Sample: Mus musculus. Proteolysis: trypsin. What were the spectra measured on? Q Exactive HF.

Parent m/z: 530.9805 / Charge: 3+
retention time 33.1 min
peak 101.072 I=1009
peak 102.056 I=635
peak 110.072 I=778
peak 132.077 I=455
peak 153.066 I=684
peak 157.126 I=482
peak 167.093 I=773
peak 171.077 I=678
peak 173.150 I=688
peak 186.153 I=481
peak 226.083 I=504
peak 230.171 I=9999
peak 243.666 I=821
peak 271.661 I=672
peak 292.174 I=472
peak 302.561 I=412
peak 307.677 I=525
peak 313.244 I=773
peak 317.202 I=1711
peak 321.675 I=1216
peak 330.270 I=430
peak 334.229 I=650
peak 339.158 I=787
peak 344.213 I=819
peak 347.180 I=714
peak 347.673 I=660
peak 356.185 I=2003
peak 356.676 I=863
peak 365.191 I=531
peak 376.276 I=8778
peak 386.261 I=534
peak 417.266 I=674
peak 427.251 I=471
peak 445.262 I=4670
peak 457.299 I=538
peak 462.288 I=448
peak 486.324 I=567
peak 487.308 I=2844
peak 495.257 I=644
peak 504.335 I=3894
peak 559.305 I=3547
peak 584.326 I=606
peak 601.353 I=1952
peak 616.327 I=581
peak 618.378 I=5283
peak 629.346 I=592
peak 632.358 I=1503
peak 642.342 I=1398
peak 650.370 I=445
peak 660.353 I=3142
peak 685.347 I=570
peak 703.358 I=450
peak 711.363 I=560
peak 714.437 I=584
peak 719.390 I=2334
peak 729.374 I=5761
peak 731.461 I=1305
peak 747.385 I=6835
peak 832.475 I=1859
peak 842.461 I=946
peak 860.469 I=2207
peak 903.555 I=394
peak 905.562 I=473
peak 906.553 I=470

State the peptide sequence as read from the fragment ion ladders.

Neutral mass 1589.920 Da (precursor m/z 530.9805, 3+).

y series, read from the C-terminus, beginning at water plus a proton (19.018):
y1 376.276: +357.258 = K(+229.16)
y2 504.335: +128.059 = Q
y3 618.378: +114.043 = N
y4 731.461: +113.083 = L/I
From: last y ion; to: whole peptide (MH+); difference: 859.47 = a stretch of undetermined residues

Beginning at a proton (1.007), read the b ions from the N-terminus:
b1 317.202: +316.195 = S with the terminal +229.16
b2 445.262: +128.060 = Q
b3 559.305: +114.043 = N
b4 660.353: +101.048 = T
b5 747.385: +87.032 = S
b6 860.469: +113.084 = L/I

[TMT6plex]-SQNTSLINQK[TMT6plex] matches; calculated mass 1589.914 Da. Telling L from I takes more than these masses.

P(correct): 0.99
Peak assignments: 101.072 [Q immonium]; 230.171 [whole tag]; 317.202 [b(1)]; 376.276 [y(1)]; 417.266 [a(2)]; 427.251 [b(2)-H2O]; 445.262 [b(2)]; 486.324 [y(2)-H2O]; 487.308 [y(2)-NH3]; 504.335 [y(2)]; 559.305 [b(3)]; 601.353 [y(3)-NH3]; 618.378 [y(3)]; 632.358 [a(4)]; 642.342 [b(4)-H2O]; 660.353 [b(4)]; 714.437 [y(4)-NH3]; 719.390 [a(5)]; 729.374 [b(5)-H2O]; 731.461 [y(4)]; 747.385 [b(5)]; 832.475 [a(6)]; 842.461 [b(6)-H2O]; 860.469 [b(6)]